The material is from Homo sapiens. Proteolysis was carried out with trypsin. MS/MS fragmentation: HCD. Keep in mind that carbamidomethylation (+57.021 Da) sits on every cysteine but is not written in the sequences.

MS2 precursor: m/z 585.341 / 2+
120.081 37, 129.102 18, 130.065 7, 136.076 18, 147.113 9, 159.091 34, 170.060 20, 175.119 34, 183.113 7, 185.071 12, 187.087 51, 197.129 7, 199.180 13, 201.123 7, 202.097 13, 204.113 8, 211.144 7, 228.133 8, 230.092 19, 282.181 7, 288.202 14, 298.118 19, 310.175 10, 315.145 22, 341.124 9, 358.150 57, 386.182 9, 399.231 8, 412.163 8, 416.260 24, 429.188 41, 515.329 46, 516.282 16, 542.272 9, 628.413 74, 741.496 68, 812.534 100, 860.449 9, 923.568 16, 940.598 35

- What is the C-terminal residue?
  Arginine, written R.

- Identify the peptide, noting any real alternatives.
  {"[+43.0058]-WQALLVQIR": "secure"}

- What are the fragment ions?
  159.091 = imm(W) | 175.119 = y1+ | 202.097 = a1+ | 228.133 = internal-VQ | 230.092 = b1+ | 288.202 = y2+ | 341.124 = b2-NH3+ | 358.150 = b2+ | 399.231 = y3-NH3+ | 412.163 = b3-NH3+ | 416.260 = y3+ | 429.188 = b3+ | 515.329 = y4+ | 542.272 = b4+ | 628.413 = y5+ | 741.496 = y6+ | 812.534 = y7+ | 923.568 = y8-NH3+ | 940.598 = y8+

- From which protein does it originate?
  Cytoplasmic dynein 1 heavy chain 1 (DYNC1H1, Q14204), residues 1079 to 1087.

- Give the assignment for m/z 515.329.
  You are looking at y4+ at m/z 515.329, which corresponds to the last 4 residues (VQIR), charge 1+.

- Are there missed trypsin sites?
  Missed cleavages: none.